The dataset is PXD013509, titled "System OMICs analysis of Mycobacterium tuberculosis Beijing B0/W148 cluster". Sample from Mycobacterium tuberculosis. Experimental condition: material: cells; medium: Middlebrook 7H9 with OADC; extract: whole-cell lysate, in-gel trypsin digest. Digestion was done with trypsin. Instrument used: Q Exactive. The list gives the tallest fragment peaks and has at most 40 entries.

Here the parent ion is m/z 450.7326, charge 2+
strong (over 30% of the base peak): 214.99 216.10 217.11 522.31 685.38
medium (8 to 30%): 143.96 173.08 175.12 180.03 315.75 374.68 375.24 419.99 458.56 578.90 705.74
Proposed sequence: TNYFVTR, 99%
Chemical formula: C41H61N11O12; Precursor mass error: +0.6 ppm; Explained intensity: 31%; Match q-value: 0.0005; Taxon: Mycobacterium tuberculosis; Residues whose order the peaks leave open: T1-N2, V5-T6
Annotated peaks: y(1) = 175.12 | y(3) = 375.24 | y(4) = 522.31 | y(5) = 685.38 | b(2) = 216.10